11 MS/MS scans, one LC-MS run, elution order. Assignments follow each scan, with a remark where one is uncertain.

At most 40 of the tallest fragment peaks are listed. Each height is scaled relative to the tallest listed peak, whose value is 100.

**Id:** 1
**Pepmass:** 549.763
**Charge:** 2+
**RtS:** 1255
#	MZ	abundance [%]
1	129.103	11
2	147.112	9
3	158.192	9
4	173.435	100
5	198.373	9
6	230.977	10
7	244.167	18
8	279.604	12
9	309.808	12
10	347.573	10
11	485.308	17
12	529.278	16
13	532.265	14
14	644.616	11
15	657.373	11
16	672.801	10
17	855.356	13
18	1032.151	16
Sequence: [-17.0265]-QNTDKGNNPK
Estimated probability: 0.90
Modifications: cyclisation to pyroglutamate on the N-terminus | Protein match: Pre-mRNA-processing-splicing factor 8 (Prpf8, Q99PV0) | Organism: Mus musculus | Measured neutral mass: 1097.511 Da | Stretches of unproven order: Q1-D4, G6-N8
Assigned peaks:
- 244.167: y2
- 529.278: y5
- 855.356: b8
- 129.103: y1-H2O
- 657.373: y6
- 147.112: y1

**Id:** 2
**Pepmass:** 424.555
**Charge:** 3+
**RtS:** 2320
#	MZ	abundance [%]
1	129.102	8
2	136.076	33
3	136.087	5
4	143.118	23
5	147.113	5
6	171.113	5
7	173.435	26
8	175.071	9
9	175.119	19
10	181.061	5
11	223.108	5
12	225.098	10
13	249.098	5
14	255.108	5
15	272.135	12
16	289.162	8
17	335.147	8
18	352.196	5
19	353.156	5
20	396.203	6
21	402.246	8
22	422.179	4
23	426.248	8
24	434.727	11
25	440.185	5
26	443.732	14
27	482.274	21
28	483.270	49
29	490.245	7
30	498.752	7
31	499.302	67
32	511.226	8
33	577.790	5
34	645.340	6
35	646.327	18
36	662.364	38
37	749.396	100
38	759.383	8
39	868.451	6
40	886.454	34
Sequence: VASQHSYPLNR
Estimated probability: 0.99
Modifications: none | Protein match: Protein chibby homolog 2 (Cby2, Q32MG2) | Organism: Mus musculus | Measured neutral mass: 1270.643 Da | Stretches of unproven order: V1-A2, S3-Q4
Assigned peaks:
- 749.396: y6
- 499.302: y4
- 662.364: y5
- 886.454: y7
- 136.076: imm Y
- 143.118: a2
- 482.274: y4-NH3
- 175.119: y1
- 443.732: y7++
- 272.135: y2-NH3
- 434.727: y7-H2O++
- 225.098: HS internal
- 402.246: y3
- 289.162: y2
- 335.147: SQH-H2O internal
- 498.752: y8-H2O++
- 868.451: y7-H2O
- 645.340: y5-NH3
- 353.156: SQH internal
- 171.113: b2
- 577.790: y10-H2O++

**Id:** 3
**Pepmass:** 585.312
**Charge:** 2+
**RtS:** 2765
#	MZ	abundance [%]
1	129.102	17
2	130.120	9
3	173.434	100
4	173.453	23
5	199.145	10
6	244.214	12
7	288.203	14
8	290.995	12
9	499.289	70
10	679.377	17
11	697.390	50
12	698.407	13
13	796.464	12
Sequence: GSTQVPTPPASK
Estimated probability: 0.90
Modifications: none | Protein match: Alpha-N-acetylgalactosaminide alpha-2,6-sialyltransferase 2 (St6galnac2, C0J8I2) | Organism: Mus musculus | Measured neutral mass: 1168.609 Da | Stretches of unproven order: G1-Q4, P6-T7, P8-K12
Assigned peaks:
- 499.289: y5
- 697.390: y7
- 679.377: y7-H2O
- 129.102: y1-H2O
- 796.464: y8

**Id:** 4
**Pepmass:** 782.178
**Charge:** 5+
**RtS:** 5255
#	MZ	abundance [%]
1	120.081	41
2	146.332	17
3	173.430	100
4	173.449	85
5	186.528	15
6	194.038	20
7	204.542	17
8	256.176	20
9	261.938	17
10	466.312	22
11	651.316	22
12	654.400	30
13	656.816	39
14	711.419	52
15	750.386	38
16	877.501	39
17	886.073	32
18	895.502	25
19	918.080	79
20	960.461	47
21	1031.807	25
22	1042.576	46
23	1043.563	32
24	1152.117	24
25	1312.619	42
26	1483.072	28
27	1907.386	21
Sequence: RVPLTSGPSFLPSSTC[+57.0215]YHSASPQHPC[+57.0215]SAASGLWAHR
Estimated probability: 0.90
Modifications: carbamidomethylation on C16 and carbamidomethylation on C26 | Protein match: Predicted gene, 56924 (Gm56924, A0A8V5KY98) | Organism: Mus musculus | Measured neutral mass: 3905.854 Da | Stretches of unproven order: R1-V2, P3-L4, T5-S6, P8-S9, P12-H18, S19-H24, P25-R36
Assigned peaks:
- 918.080: y25+++
- 711.419: b7
- 960.461: y18++
- 1042.576: b10
- 1312.619: y12
- 120.081: b2-NH3++
- 656.816: y12++
- 877.501: b9-H2O
- 654.400: b6
- 895.502: b9
- 466.312: b4
- 256.176: b2

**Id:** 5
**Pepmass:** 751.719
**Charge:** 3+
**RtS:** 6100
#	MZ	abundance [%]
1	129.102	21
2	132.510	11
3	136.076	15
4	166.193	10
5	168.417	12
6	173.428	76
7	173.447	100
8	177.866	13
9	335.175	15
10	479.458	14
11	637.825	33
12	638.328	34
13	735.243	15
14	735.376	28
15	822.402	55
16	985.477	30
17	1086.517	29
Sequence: LKEQILQADQTYSSALEGMK
Estimated probability: 0.90
Modifications: none | Protein match: Centrosomal protein of 63 kDa (Cep63, Q3UPP8) | Organism: Mus musculus | Measured neutral mass: 2252.135 Da | Stretches of unproven order: L1-Q10, S14-E17, G18-K20
Assigned peaks:
- 822.402: y8
- 985.477: y9
- 1086.517: y10
- 735.376: y7
- 129.102: y1-H2O
- 136.076: imm Y
- 335.175: y3

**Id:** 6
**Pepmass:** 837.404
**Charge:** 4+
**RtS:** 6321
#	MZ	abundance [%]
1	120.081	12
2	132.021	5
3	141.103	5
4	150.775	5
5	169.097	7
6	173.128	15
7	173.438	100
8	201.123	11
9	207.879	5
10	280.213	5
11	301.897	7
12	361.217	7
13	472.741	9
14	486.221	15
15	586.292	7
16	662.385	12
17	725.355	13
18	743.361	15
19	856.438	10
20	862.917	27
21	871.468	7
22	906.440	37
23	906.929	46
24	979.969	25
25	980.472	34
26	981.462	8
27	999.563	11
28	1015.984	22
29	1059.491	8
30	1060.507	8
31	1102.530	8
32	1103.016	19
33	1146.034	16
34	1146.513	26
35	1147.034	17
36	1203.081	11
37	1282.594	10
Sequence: SLPATTDVSAISSSAFSGGEETHDSHISTIVSR
Estimated probability: 0.90
Modifications: none | Protein match: Golgi associated RAB2 interactor family member 4 (Garin4, B7XG49) | Organism: Mus musculus | Measured neutral mass: 3345.587 Da | Stretches of unproven order: S1-L2, P3-I11, S13-A15, G18-D24, S25-I27, S28-I30, V31-R33
Assigned peaks:
- 906.440: y17++
- 980.472: y18++ iso1
- 862.917: y16++
- 979.969: y18++
- 1146.034: y22++
- 486.221: PATTD internal
- 173.128: a2
- 120.081: imm F
- 662.385: y6
- 999.563: y9
- 201.123: b2
- 1102.530: y21++
- 361.217: y3

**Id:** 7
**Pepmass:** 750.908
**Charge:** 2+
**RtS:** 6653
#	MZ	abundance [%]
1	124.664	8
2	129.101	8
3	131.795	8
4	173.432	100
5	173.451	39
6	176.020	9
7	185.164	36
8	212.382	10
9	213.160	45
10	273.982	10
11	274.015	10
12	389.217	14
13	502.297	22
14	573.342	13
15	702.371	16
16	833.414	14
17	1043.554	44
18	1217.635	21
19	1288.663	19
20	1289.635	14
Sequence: VLASSPIMEAIGNAK
Estimated probability: 0.99
Modifications: none | Protein match: Unconventional myosin-Vb (Myo5b, P21271) | Organism: Mus musculus | Measured neutral mass: 1499.801 Da | Stretches of unproven order: V1-L2, P6-I7, G12-K15
Assigned peaks:
- 213.160: b2
- 1043.554: y10
- 185.164: a2
- 502.297: y5
- 1217.635: y12
- 1288.663: y13
- 702.371: y7
- 833.414: y8
- 389.217: y4
- 573.342: y6
- 129.101: y1-H2O

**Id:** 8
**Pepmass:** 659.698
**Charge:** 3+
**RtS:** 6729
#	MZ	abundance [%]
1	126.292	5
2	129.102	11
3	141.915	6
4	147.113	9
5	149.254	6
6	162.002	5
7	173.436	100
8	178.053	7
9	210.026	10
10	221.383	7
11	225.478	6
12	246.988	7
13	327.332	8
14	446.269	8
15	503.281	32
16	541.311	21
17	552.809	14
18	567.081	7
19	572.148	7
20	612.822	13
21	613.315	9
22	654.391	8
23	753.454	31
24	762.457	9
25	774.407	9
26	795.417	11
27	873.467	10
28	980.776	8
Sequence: RVGIDLVHDVVEQELQK
Estimated probability: 0.99
Modifications: none | Protein match: Tektin-1 (Tekt1, Q9DAJ2) | Organism: Mus musculus | Measured neutral mass: 1976.072 Da | Stretches of unproven order: R1-D5, H8-D9, E12-E14, L15-Q16
Assigned peaks:
- 503.281: b9++
- 753.454: b7
- 541.311: b5
- 552.809: b10++
- 612.822: y10++
- 129.102: y1-H2O
- 795.417: b14++
- 873.467: y7
- 147.113: y1
- 774.407: y6
- 654.391: b6

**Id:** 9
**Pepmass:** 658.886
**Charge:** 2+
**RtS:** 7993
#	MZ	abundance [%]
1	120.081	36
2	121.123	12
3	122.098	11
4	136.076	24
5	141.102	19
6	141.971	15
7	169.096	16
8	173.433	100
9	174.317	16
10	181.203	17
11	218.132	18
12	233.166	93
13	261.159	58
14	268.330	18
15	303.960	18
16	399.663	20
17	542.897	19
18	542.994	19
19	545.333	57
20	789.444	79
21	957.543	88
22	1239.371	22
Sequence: FLVPAPFPSLTK
Estimated probability: 0.90
Modifications: none | Measured neutral mass: 1315.757 Da | Stretches of unproven order: F1-L2, P4-A5, P6-F7, P8-K12
Assigned peaks:
- 233.166: a2
- 957.543: y9
- 789.444: y7
- 261.159: b2
- 545.333: y5
- 120.081: imm F
- 141.102: PA-CO internal
- 169.096: PA internal

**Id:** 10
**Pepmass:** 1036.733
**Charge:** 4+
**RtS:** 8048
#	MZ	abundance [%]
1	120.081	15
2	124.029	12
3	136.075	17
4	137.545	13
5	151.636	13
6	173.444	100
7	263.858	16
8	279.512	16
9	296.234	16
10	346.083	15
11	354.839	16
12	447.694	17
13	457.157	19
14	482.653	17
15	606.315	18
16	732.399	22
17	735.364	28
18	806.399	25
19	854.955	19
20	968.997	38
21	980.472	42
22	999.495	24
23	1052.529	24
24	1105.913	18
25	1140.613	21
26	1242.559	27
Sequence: AEPLHLAPGADDLSHLALDPC[+57.0215]LSDETYDFSSAESGSSLR
Estimated probability: 0.60
Measured neutral mass: 4142.903 Da
Assigned peaks:
- 980.472: y10
- 968.997: b19++
- 735.364: y7
- 1242.559: y12
- 806.399: y8
- 732.399: b7
- 606.315: y6
- 136.075: imm Y
- 120.081: imm F

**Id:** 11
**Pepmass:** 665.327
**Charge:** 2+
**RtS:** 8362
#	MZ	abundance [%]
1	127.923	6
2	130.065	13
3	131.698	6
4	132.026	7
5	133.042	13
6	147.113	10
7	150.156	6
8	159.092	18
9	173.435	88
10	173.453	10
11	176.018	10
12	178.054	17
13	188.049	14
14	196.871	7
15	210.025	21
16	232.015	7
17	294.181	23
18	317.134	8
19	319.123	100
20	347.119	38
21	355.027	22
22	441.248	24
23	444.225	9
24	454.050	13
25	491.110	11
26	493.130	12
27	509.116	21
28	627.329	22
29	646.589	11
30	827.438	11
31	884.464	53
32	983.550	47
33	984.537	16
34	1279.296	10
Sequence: C[+57.0215]WVGSLWFFK
Estimated probability: 0.99
Modifications: carbamidomethylation on C1 | Protein match: Methylosome protein WDR77 (Wdr77, Q99J09) | Organism: Mus musculus | Measured neutral mass: 1328.639 Da | Stretches of unproven order: C1-W2, S5-L6
Assigned peaks:
- 319.123: a2
- 884.464: y7
- 983.550: y8
- 347.119: b2
- 441.248: y3
- 294.181: y2
- 627.329: y4
- 159.092: imm W
- 133.042: a1
- 827.438: y6
- 147.113: y1
- 444.225: GSLW internal

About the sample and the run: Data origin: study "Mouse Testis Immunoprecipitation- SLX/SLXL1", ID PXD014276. The sample material stems from Mus musculus. Immunoprecipitation of SLX/SLXL1 from mouse testis lysate followed by mass spectrometry. Testes from wild type, Slx knockout, Slxl1 knockout and double knockout males were compared to identify interacting proteins. Sample conditions: material: testis lysate; treatment: SLX/SLXL1 antibody immunoprecipitation. Digestion protease: trypsin. The fragmentation method was HCD.